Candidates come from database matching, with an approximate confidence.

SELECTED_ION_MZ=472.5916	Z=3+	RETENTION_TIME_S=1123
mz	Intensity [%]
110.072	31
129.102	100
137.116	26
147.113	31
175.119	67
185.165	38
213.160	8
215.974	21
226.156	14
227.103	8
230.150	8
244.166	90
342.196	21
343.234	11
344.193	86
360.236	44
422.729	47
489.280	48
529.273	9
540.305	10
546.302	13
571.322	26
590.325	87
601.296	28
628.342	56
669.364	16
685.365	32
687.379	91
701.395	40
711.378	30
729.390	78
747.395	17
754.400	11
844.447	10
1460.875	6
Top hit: VIRSDGTPTEGKR (99%)
PTMs: none | Molecular formula: C58H102N20O21 | Precursor error: +0.1 ppm | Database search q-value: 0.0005 | Protein's organism: Mus musculus | Precursor neutral mass: 1414.753 Da | Order not fixed by the main ion series: V1-I2, R3-D5, G11-K12
Fragment ions:
y1	175.12
y3	360.24
y4	489.28
y5	590.33
y6	687.38
y6²⁺	344.19
b2	213.16
b5	571.32
b6	628.34
b7	729.39
y6-H2O	669.36
b7-H2O	711.38
a2	185.17
a7	701.40

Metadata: The sample material stems from Mus musculus. Sample details: material: nuclear extract; extract: GFP-trap immunoprecipitate. The sample was digested using trypsin. MS2 spectra: HCD, acquired on Q Exactive HF-X.